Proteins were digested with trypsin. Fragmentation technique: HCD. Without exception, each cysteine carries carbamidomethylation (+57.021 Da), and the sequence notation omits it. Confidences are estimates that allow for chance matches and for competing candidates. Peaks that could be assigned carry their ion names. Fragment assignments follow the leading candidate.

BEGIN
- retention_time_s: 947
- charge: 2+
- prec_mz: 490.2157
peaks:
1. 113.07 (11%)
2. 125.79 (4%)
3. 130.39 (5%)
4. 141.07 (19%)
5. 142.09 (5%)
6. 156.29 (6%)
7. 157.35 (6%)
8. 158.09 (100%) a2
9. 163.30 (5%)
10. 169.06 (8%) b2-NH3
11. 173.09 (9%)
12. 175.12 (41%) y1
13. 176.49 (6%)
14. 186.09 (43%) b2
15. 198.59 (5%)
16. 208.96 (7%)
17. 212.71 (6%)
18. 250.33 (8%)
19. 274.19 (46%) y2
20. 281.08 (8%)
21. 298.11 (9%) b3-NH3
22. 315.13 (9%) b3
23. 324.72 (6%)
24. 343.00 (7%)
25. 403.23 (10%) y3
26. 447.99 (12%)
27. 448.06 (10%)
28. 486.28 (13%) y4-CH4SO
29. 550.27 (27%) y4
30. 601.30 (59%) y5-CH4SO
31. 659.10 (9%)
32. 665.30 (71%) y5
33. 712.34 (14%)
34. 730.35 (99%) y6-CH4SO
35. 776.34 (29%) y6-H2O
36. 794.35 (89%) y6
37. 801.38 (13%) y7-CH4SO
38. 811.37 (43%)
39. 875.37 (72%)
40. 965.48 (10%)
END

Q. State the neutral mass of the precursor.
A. Multiplying (m/z − 1.00728) by 2 gives a neutral mass of 978.417 Da.

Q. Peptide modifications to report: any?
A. Yes, specifically oxidation on M5.

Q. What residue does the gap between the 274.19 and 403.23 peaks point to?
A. Measured gap 129.04 versus residue mass 129.04: a match to glutamate (E).

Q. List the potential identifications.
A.
- NAEDM[+15.9949]EVR, 0.99

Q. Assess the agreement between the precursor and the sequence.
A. By calculation the m/z is 490.2111, which means an error of +9.4 ppm.

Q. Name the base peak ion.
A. The identity of the m/z 158.09 peak is a2: the first 2 residues (NA), charge 1+, minus CO.

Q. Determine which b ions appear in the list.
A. b2 and b3.